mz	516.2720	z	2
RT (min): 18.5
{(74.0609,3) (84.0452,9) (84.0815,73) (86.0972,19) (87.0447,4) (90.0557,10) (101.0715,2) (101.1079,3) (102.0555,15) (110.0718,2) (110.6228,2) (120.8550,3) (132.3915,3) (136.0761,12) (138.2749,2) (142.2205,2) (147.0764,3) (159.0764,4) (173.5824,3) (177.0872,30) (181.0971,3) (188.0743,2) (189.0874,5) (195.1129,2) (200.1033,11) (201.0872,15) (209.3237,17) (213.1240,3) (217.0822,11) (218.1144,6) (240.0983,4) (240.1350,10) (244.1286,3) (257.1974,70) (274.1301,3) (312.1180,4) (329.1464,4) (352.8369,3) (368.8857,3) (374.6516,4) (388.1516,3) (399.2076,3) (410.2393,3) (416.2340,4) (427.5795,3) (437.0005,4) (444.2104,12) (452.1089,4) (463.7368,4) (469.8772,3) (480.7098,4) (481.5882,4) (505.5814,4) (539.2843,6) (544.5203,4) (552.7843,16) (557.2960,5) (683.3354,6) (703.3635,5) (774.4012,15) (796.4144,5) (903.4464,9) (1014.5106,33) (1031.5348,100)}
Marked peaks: 1031.5348 (parent); 84.0815 (immonium K-NH3); 86.0972 (immonium L/I); 102.0555 (immonium E); 201.0872 (y2-NH3); 774.4012 (y7); 444.2104 (b4); 200.1033 (y2-H2O); 240.1350 (b2-H2O); 90.0557 (y1); 84.0452 (immonium E-H2O); 903.4464 (y8); 218.1144 (y2); 703.3635 (y6); 329.1464 (y3-H2O); 399.2076 (b7-NH3^2+); 101.1079 (a1); 101.0715 (immonium Q)
Proposed peptides: {"KEADKLEQA": "high, 95%"}
Monoisotopic mass: 1030.5295 Da; Explained intensity: 50%; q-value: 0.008; Protein match: Trafficking protein particle complex subunit 5 (TRAPPC5, Q8IUR0); Location: 100-108; Taxon: Homo sapiens; Neutral mass: 1030.529 Da

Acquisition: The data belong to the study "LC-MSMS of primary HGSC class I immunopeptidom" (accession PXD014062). Species of origin: Homo sapiens. Recorded for this sample: material: ovarian tumor tissue; clinical group: high-grade serous ovarian carcinoma; extract: MHC class I immunoprecipitated peptides (W6/32). Digestion protocol: none (no protease). The instrument used was Q Exactive HF.